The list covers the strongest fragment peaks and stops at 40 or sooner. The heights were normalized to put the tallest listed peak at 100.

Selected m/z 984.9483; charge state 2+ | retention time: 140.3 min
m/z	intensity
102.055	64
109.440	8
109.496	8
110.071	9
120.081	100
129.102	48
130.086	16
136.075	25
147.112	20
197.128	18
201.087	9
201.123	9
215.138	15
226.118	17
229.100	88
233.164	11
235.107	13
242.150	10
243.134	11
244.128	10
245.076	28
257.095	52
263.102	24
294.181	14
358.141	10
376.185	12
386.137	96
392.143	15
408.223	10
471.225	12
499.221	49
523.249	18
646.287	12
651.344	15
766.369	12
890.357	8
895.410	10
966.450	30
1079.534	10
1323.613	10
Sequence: C(pyrocam)LELFDEIAEDKDNFK - 75%; else something unlisted - 25%
Observed mass: 1967.882 Da
Marked peaks:
- imm. E, 102.055
- imm. F, 120.081
- y1-18, 129.102
- y1-17, 130.086
- y1, 147.112
- internal-AE, 201.087
- internal-LE-28, 215.138
- a2, 229.100
- internal-FD-28, 235.107
- internal-LE, 243.134
- internal-DK, 244.128
- internal-DE, 245.076
- b2, 257.095
- internal-FD, 263.102
- y2, 294.181
- a3, 358.141
- internal-LFD, 376.185
- b3, 386.137
- internal-FDE, 392.143
- y3, 408.223
- a4, 471.225
- b4, 499.221
- y4, 523.249
- b5, 646.287
- y5, 651.344
- y6, 766.369
- b7, 890.357
- y7, 895.410
- y8, 966.450
- y9, 1079.534
- y11, 1323.613

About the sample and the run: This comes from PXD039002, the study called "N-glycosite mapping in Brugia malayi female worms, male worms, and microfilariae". This one is from Brugia malayi. Experimental condition: material: microfilariae; time: microfilariae; treatment: PNGase F deglycosylation in 18O water; extract: total tryptic peptides (no enrichment). Protease used: trypsin. MS/MS on Q Exactive, fragmentation by HCD.